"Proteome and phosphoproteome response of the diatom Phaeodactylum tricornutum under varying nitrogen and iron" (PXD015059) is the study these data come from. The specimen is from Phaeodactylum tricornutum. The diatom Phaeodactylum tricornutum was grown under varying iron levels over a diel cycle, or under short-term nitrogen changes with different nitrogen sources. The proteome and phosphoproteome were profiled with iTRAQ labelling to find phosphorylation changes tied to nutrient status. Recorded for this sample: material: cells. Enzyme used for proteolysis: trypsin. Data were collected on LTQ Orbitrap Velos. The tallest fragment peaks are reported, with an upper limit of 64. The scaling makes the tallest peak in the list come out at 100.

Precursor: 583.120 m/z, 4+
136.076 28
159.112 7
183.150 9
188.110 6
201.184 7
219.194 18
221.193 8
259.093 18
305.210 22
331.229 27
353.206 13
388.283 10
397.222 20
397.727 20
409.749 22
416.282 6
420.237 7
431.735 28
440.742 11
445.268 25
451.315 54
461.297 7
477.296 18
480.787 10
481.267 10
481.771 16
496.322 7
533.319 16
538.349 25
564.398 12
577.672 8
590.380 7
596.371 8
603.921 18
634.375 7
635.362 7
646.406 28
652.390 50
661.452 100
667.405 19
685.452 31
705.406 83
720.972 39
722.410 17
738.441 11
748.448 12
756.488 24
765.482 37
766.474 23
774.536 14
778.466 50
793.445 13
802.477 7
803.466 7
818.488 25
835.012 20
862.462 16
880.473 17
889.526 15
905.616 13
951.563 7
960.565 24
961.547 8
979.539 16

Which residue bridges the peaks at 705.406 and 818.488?
The spacing of 113.082 matches leucine or isoleucine (L/I), whose residue mass is 113.084.

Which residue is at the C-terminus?
K, that is, lysine.

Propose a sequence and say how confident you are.
(itraq8)-TALN(deam)LAAYK(itraq8)LPIK(itraq8)
Confidence: firm

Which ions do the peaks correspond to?
imm Y	136.076
cleaved tag	305.210
y(3)++	331.229
y(1)	451.315
b(2)	477.296
y(2)	564.398
b(3)	590.380
internal YK(itraq8)	596.371
y(5)++	603.921
y(3)	661.452
internal AYK(itraq8)	667.405
y(6)++	685.452
b(4)	705.406
y(7)++	720.972
internal AAYK(itraq8)	738.441
y(8)++	756.488
y(4)	774.536
b(9)++	778.466
b(5)	818.488
b(10)++	835.012
b(6)	889.526
b(7)	960.565